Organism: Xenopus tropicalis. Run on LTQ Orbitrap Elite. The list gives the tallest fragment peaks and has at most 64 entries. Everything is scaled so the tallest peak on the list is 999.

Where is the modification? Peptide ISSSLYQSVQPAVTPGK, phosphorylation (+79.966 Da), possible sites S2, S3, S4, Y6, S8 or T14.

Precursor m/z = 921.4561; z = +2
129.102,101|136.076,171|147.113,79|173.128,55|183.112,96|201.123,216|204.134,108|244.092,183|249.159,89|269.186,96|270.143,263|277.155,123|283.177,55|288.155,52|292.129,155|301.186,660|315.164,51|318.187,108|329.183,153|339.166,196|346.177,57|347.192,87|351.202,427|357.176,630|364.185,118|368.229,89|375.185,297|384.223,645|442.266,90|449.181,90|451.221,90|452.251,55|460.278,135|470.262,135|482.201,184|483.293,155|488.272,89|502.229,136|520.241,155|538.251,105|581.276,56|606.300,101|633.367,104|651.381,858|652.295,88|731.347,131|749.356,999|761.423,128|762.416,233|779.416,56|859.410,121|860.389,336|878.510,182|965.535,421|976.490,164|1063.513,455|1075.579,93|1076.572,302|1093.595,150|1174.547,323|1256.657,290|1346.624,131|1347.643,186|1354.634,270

The site that agrees with y4 at 482.201, y7 at 749.356 and y9 at 976.490 is T14 and not S8. Fits T14, not Y6: y4 at 482.201, y7 at 749.356 and y10 at 1063.513. Ion evidence (b4 at 375.185, y7 at 749.356 and y10 at 1063.513) fits T14, not S4. The modification is on T14: ISSSLYQSVQPAVT[Phospho]PGK.

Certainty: almost certain, 99%
Fragment assignments: 129.102 = y1-H2O | 136.076 = Y immonium | 147.113 = y1 | 173.128 = a2 | 183.112 = b2-H2O | 201.123 = b2 | 204.134 = y2 | 249.159 = int. LY-CO | 270.143 = b3-H2O | 277.155 = int. LY | 283.177 = y3-H2O | 288.155 = b3 | 292.129 = int. YQ | 301.186 = y3 | 315.164 = int. QSV | 346.177 = int. SLY-H2O | 347.192 = a4 | 357.176 = b4-H2O | 364.185 = int. SLY | 375.185 = b4 | 384.223 = y4-H3PO4 | 449.181 = int. PAVT[Phospho] | 451.221 = int. SSLY | 460.278 = a5 | 470.262 = b5-H2O | 482.201 = y4 | 483.293 = y5-H3PO4 | 488.272 = b5 | 581.276 = y5 | 651.381 = y7-H3PO4 | 652.295 = y6 | 731.347 = y7-H2O | 749.356 = y7 | 859.410 = y8-H2O | 860.389 = y8-NH3 | 878.510 = y9-H3PO4 | 965.535 = y10-H3PO4 | 976.490 = y9 | 1063.513 = y10 | 1174.547 = y11-NH3 | 1256.657 = y12-H3PO4 | 1354.634 = y12